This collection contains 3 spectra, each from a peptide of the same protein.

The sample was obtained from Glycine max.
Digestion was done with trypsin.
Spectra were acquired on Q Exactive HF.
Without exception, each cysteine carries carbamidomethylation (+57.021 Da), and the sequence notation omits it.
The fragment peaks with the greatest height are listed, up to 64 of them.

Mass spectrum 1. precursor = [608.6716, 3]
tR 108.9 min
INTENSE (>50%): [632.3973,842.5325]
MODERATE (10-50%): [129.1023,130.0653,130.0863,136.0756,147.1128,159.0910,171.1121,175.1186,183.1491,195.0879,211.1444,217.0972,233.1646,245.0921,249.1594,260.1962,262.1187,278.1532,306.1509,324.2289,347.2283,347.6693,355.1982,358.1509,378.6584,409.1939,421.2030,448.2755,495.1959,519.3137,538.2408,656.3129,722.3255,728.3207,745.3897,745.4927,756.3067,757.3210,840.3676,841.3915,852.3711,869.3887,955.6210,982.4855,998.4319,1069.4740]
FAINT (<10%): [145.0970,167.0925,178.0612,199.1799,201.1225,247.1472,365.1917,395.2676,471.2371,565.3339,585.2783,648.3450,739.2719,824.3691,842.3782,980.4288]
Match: FNNENHLIPILATSLK
Posterior probability: 0.99
Peak assignments:
m/z 842.53: y8
m/z 632.40: y6
m/z 183.15: int. IP-28
m/z 756.31: b6
m/z 129.10: y1-18
m/z 519.31: y5
m/z 147.11: y1
m/z 211.14: int. IP
m/z 869.39: b7
m/z 448.28: y4
m/z 358.15: b3-18
m/z 130.09: y1-17
m/z 262.12: b2
m/z 378.66: b6^2
m/z 260.20: y2
m/z 245.09: b2-17
m/z 852.37: b7-17
m/z 495.20: int. NENH
m/z 841.39: a7
m/z 982.49: b8
m/z 324.23: int. LIP
m/z 347.23: y3
m/z 955.62: y9
m/z 739.27: b6-17
m/z 365.19: int. NHL
m/z 395.27: int. PILA
m/z 201.12: int. SL

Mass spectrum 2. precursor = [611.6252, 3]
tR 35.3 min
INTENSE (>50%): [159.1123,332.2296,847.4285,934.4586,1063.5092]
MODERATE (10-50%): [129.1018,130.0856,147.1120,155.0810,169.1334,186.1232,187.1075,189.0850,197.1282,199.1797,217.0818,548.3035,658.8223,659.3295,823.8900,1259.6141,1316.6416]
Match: VSSENGPVESGNQTDGKK
Posterior probability: 0.99
Peak assignments:
m/z 934.46: y9
m/z 1063.51: y10
m/z 159.11: a2
m/z 332.23: y3
m/z 847.43: y8
m/z 548.30: y5
m/z 1259.61: y12
m/z 187.11: b2
m/z 129.10: y1-18
m/z 659.33: y6-17
m/z 197.13: int. PV
m/z 1316.64: y13
m/z 189.09: int. SE-28
m/z 823.89: y16^2
m/z 658.82: y13^2
m/z 147.11: y1
m/z 186.12: int. GK
m/z 217.08: int. SE
m/z 169.13: int. PV-28
m/z 155.08: int. GP
m/z 130.09: y1-17

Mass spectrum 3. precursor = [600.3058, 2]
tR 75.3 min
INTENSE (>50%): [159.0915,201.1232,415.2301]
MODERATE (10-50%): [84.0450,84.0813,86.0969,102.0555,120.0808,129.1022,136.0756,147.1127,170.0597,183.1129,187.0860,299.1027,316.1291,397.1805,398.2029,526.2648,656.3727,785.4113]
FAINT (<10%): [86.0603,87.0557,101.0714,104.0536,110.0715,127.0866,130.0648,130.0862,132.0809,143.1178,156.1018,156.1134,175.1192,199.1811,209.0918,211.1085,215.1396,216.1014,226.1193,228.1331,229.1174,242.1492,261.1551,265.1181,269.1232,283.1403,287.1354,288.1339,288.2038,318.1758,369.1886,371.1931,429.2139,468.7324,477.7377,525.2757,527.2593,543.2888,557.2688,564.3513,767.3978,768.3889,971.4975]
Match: EVWELQPGNK
Posterior probability: 0.99
Peak assignments:
m/z 415.23: y4
m/z 159.09: imm W
m/z 201.12: a2
m/z 86.10: imm L/I
m/z 129.10: y1-18
m/z 316.13: int. WE
m/z 656.37: y6
m/z 84.08: imm K-17
m/z 526.26: y5-17
m/z 397.18: int. QPGN
m/z 785.41: y7
m/z 147.11: y1
m/z 102.06: a1
m/z 398.20: y4-17
m/z 84.05: imm E-18
m/z 269.12: int. PGN
m/z 261.16: y2
m/z 971.50: y8
m/z 229.12: b2
m/z 318.18: y3
m/z 211.11: b2-18
m/z 101.07: imm Q
m/z 130.09: y1-17
m/z 767.40: y7-18
m/z 288.13: int. WE-28
m/z 226.12: int. QP
m/z 768.39: y7-17
m/z 429.21: int. WEL
m/z 87.06: imm N
m/z 543.29: y5
m/z 477.74: y8-17^2
m/z 242.15: int. LQ
m/z 557.27: int. WELQ
m/z 283.14: int. QPG
m/z 371.19: int. ELQ

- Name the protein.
  Aspartyl aminopeptidase (LOC100781379, I1KC56).

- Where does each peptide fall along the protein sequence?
  EVWELQPGNK (47-56), FNNENHLIPILATSLK (176-191), VSSENGPVESGNQTDGKK (197-214).

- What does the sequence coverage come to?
  Sequence coverage is 9% (44 of 487 residues).